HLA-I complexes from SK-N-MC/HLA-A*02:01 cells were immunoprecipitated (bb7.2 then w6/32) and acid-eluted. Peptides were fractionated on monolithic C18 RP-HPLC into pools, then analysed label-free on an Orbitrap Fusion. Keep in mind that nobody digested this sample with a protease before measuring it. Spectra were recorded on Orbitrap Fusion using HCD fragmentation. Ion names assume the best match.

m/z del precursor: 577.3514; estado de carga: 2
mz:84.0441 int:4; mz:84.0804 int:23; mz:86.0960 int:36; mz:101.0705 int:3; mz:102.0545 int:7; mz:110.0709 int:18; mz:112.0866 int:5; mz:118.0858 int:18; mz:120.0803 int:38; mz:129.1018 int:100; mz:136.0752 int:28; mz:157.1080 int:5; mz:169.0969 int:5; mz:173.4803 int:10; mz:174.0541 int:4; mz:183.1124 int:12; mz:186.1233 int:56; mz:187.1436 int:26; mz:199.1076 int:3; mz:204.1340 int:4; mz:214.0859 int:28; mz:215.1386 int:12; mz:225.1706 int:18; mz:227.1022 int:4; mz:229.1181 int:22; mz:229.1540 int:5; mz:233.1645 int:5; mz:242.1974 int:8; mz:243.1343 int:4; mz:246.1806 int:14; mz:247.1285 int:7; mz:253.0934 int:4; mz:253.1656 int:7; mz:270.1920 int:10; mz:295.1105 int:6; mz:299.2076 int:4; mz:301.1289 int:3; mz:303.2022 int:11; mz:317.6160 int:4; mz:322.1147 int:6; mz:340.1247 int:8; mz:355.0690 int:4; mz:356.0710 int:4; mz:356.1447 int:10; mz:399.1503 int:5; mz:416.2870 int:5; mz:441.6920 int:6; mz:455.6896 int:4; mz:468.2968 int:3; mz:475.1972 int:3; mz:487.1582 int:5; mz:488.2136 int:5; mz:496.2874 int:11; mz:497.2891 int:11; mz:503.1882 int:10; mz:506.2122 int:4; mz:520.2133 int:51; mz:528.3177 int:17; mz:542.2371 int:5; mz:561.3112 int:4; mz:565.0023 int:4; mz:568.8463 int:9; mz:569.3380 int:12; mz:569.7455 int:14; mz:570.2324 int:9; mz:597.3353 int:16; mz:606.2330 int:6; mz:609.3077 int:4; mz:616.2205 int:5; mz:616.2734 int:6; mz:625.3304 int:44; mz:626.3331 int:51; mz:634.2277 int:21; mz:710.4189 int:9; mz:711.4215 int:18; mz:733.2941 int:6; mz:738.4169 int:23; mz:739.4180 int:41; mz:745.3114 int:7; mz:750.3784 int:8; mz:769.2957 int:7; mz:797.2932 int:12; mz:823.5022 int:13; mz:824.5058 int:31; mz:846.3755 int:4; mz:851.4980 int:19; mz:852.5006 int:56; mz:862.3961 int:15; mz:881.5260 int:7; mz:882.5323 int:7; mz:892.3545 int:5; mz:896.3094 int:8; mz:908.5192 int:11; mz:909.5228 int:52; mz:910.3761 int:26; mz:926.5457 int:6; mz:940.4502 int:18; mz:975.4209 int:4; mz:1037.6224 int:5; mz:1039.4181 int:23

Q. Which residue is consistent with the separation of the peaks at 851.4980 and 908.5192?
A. The gap is 57.0212, which matches glycine (G), residue mass 57.0215.

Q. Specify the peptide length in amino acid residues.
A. 10 residues long.

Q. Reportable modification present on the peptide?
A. Negative.

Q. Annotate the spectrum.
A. 118.09 (y1); 246.18 (y2); 303.20 (y3); 416.29 (y4); 270.19 (b2); 496.29 (b4); 625.33 (b5); 738.42 (b6); 851.50 (b7); 908.52 (b8); 229.15 (y2-NH3); 253.17 (b2-NH3); 242.20 (a2); 597.34 (a5); 710.42 (a6); 823.50 (a7); 84.04 (imm. E-H2O); 84.08 (imm. K-NH3); 86.10 (imm. L/I); 102.05 (imm. E); 112.09 (imm. R-NH3)

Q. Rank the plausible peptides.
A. RIPEEILGKV
Est. probability: 99%

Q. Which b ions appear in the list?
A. b2, b4, b5, b6, b7 and b8.

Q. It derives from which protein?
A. Dual specificity mitogen-activated protein kinase kinase 2 (MAP2K2, P36507), residues 164 to 173.